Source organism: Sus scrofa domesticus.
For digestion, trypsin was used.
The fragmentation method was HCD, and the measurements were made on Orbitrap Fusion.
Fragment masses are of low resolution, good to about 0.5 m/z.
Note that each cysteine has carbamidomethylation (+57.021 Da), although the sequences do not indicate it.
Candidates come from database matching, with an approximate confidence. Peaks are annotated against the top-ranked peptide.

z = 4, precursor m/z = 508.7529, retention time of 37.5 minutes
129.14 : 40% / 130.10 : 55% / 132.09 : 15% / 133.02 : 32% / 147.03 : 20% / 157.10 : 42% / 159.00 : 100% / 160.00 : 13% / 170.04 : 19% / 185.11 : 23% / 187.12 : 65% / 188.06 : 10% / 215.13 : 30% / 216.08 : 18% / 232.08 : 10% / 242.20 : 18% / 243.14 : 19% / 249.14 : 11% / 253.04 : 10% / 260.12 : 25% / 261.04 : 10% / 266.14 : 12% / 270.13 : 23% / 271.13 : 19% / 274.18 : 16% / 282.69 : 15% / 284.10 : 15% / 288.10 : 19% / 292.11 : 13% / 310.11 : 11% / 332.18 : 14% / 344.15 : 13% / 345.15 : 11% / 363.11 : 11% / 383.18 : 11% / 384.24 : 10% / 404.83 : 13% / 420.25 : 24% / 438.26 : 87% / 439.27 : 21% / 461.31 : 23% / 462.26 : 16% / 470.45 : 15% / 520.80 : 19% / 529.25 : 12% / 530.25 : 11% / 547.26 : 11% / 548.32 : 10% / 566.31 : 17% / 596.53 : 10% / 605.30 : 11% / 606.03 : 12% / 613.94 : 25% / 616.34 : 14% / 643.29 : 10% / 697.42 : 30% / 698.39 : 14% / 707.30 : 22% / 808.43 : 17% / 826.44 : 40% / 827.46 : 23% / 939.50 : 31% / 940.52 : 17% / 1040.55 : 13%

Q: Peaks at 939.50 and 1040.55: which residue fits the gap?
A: The distance between the peaks is 101.05, which fits the residue mass of threonine (T), 101.05.

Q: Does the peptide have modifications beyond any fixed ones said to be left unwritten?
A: Yes, specifically oxidation on M3.

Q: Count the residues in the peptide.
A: 17 amino acid residues.

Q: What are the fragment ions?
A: 147.03 y(1)+ +K, 284.10 y(2)+ +H, 438.26 y(4)+ +PG, 566.31 y(5)+ +K, 697.42 y(6)+ +M, 826.44 y(7)+ +E, 939.50 y(8)+ +I, 470.45 y(8)++, 1040.55 y(9)+ +T, 520.80 y(9)++, 613.94 y(10)++ +W, 185.11 b(2)+ +AL, 332.18 b(3)+ +M(+15.99), 707.30 b(6)+ +TNC, 129.14 y(1)-H2O+, 130.10 y(1)-NH3+, 266.14 y(2)-H2O+, 420.25 y(4)-H2O+, 808.43 y(7)-H2O+, 529.25 b(5)-H2O+, 157.10 a(2)+, 547.26 b(5)+ or b(9)++, 159.00 Imm-W, 439.27 y(4)+ isotope, 698.39 y(6)+ isotope, 827.46 y(7)+ isotope, 940.52 y(8)+ isotope

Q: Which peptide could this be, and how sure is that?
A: ALM(+15.99)TNCVWTIEMKPGHK (prob. 99%)

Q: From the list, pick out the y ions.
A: y1, y2, y4, y5, y6, y7, y8, y9 and y10.

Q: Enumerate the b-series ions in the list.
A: b2, b3 and b6.

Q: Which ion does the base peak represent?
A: m/z: 159.00 | Ion: Imm-W | Description: the immonium ion of tryptophan